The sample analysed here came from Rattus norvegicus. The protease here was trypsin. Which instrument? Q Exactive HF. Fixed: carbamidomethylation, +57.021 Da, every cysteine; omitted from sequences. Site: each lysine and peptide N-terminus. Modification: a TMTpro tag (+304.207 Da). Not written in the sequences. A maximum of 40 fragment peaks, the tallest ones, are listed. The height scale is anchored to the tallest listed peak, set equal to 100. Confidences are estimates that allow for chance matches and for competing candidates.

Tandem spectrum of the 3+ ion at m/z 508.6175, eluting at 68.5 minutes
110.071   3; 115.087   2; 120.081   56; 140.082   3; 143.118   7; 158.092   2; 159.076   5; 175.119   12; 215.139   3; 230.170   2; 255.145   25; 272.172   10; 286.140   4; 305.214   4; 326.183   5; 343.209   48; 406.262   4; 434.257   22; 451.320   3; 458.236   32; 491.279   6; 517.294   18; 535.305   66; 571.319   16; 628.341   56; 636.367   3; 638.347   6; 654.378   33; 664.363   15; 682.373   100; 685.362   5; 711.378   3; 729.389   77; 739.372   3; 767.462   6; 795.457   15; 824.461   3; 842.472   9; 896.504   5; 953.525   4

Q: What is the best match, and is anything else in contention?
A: ETFITGLDAPR
Confidence: very strong

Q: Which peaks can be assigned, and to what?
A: Imm-F (120.081), y1-NH3 (158.092), internal TG (159.076), y1 (175.119), internal IT (215.139), y2-NH3 (255.145), y2 (272.172), internal GLD (286.140), tag ion (305.214), y3-NH3 (326.183), y3 (343.209), a1 (406.262), b1 (434.257), y4 (458.236), b2-H2O (517.294), b2 (535.305), y5 (571.319), y6 (628.341), a3 (654.378), b3-H2O (664.363), b3 (682.373), y7-H2O (711.378), y7 (729.389), a4 (767.462), b4 (795.457), y8-H2O (824.461), y8 (842.472), b5 (896.504), b6 (953.525)

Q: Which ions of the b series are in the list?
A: b1, b2, b3, b4, b5 and b6.

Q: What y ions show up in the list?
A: y1, y2, y3, y4, y5, y6, y7 and y8.

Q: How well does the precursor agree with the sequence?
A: The calculated value is m/z 508.6178, and the resulting error is -0.6 ppm.

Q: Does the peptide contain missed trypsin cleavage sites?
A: The peptide contains none.